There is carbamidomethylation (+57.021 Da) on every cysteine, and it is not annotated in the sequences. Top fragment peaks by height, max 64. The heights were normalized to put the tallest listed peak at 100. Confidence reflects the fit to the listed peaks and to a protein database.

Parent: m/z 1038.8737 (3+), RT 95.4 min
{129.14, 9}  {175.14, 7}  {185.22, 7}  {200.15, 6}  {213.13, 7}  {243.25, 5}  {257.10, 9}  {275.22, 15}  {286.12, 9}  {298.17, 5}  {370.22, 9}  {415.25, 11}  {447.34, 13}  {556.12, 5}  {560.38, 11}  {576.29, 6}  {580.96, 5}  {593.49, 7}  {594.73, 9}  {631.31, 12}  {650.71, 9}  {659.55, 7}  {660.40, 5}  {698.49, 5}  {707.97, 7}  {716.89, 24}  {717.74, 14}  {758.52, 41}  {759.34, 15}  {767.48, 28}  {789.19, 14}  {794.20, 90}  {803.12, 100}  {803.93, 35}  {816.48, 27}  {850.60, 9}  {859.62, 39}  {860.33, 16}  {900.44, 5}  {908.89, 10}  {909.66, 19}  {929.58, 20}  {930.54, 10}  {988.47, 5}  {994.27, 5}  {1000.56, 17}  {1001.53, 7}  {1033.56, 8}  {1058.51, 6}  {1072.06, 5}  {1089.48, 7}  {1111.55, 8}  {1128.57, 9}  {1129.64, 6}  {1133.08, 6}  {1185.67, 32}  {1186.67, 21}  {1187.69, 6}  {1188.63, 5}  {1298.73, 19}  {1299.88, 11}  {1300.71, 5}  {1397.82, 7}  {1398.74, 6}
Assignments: 275.22 (y_2), 447.34 (y_4), 560.38 (y_5), 631.31 (y_6), 816.48 (y_8), 929.58 (y_9), 1000.56 (y_10), 1128.57 (y_11), 1185.67 (y_12), 593.49 (y_12²⁺), 1298.73 (y_13), 1397.82 (y_14), 1133.08 (y_22²⁺), 286.12 (b_3), 415.25 (b_4), 988.47 (b_9), 1089.48 (b_10), 659.55 (b_12²⁺), 716.89 (b_13²⁺), 767.48 (b_14²⁺), 803.12 (b_15²⁺), 859.62 (b_16²⁺), 908.89 (b_17²⁺), 994.27 (b_19²⁺), 1058.51 (b_20²⁺), 129.14 (y_1-H2O), 1111.55 (y_11-NH3), 758.52 (b_14-H2O²⁺), 794.20 (b_15-H2O²⁺), 850.60 (b_16-H2O²⁺), 930.54 (y_9 isotope), 1001.53 (y_10 isotope), 1129.64 (y_11 isotope), 1186.67 (y_12 isotope), 1299.88 (y_13 isotope), 1398.74 (y_14 isotope)
Likeliest peptide: GDIEIEGHHTVEDTAIVLGQALGQALGDKK (confident, 99%)
Chemical formula: C134H220N38O47
Precursor mass error: -0.0 ppm
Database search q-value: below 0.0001
Species: Mycolicibacterium smegmatis
Stretches of unproven order: G1-I3, I5-H8, V11-E12, G23-Q24, G27-D28

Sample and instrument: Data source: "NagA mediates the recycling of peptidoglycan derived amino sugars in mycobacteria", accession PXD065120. The sample was prepared from Mycolicibacterium smegmatis. Recorded for this sample: material: whole cells; medium: Middlebrook 7H9; time: mid-exponential phase (OD600 0.8); genotype: wild type. Protease: trypsin. Analysis was carried out on Orbitrap Fusion. Expect fragment mass errors of up to 0.5 m/z.